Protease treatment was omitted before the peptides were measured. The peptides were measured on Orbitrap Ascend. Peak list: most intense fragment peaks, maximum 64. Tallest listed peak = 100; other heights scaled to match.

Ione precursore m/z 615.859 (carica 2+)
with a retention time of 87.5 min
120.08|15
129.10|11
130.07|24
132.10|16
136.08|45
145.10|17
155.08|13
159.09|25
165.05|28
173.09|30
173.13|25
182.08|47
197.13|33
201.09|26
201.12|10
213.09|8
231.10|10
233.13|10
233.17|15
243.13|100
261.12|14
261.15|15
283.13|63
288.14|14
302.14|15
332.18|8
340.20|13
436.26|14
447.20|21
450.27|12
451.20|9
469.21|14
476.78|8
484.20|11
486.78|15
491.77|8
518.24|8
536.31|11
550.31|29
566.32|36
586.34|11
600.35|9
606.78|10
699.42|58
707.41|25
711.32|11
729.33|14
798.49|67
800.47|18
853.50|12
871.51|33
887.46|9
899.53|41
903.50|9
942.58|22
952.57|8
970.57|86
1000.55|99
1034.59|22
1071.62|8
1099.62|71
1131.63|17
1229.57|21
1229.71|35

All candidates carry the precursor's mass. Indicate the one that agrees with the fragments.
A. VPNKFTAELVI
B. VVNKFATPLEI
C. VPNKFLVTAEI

Answer: C

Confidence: very high
Peak assignments: 243.13 y2-H2O, 970.57 b9, 1099.62 b10, 798.49 b7, 699.42 b6, 899.53 b8, 566.32 y10++, 197.13 b2, 173.09 internal-TA, 550.31 b10++, 201.09 internal-AE, 173.13 internal-VT-CO, 1034.59 y9, 942.58 a9, 145.10 internal-TA-CO, 1131.63 y10, 132.10 y1, 302.14 internal-TAE, 120.08 imm. F, 261.15 y2, 340.20 internal-PNK, 155.08 internal-TA-H2O, 450.27 b8++, 586.34 b5, 201.12 internal-VT, 600.35 internal-PNKFL, 332.18 y3, 476.78 b9-H2O++, 952.57 b9-H2O, 1071.62 a10